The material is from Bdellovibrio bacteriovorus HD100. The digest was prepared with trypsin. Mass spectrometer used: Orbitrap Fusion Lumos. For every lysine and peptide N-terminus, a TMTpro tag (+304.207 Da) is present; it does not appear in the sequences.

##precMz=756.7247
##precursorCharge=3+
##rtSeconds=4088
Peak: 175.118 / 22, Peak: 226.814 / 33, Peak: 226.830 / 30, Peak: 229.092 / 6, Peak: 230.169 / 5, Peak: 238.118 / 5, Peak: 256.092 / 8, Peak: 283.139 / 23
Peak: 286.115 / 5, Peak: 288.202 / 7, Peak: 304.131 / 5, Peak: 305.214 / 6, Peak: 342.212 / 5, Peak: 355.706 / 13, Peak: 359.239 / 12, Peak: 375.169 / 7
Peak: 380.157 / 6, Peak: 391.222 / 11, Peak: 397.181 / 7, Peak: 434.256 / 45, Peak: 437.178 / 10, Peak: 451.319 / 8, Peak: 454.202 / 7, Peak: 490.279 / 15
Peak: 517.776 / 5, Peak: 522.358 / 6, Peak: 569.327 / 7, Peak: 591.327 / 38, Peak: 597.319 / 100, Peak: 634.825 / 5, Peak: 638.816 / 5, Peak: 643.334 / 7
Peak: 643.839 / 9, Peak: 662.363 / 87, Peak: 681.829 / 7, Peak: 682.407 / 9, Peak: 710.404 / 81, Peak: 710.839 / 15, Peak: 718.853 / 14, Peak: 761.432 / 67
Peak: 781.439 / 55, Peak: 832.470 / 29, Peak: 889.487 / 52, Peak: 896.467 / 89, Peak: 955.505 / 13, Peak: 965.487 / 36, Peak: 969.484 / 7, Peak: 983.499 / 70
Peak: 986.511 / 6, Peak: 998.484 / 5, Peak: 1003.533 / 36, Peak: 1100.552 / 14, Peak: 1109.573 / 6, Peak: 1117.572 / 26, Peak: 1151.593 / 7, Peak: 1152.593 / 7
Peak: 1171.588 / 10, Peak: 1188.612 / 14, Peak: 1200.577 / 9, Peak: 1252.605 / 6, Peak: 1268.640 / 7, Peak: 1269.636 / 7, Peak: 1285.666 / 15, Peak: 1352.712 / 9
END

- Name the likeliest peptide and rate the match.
  EYLADSPANNGAVATMAIR
Probability correct: 99%

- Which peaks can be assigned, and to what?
  m/z 175.118: y1
m/z 229.092: internal-NN
m/z 283.139: internal-PAN
m/z 286.115: internal-NNG
m/z 288.202: y2
m/z 304.131: internal-ATM
m/z 305.214: intact tag
m/z 342.212: y3-NH3
m/z 359.239: y3
m/z 375.169: internal-ATMA
m/z 397.181: internal-PANN
m/z 434.256: b1
m/z 454.202: internal-PANNG
m/z 490.279: y4
m/z 569.327: a2
m/z 591.327: y5
m/z 597.319: b2
m/z 634.825: y13-NH3++
m/z 643.334: y13++
m/z 643.839: y13++ isotope
m/z 662.363: y6
m/z 682.407: a3
m/z 710.404: b3
m/z 761.432: y7
m/z 781.439: b4
m/z 832.470: y8
m/z 889.487: y9
m/z 896.467: b5
m/z 955.505: a6
m/z 965.487: b6-H2O
m/z 983.499: b6
m/z 986.511: y10-NH3
m/z 1003.533: y10
m/z 1100.552: y11-NH3
m/z 1117.572: y11
m/z 1151.593: b8
m/z 1152.593: b8 isotope
m/z 1171.588: y12-NH3
m/z 1188.612: y12
m/z 1268.640: y13-NH3
m/z 1269.636: y13-NH3 isotope
m/z 1285.666: y13

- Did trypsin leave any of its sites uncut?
  Zero missed sites.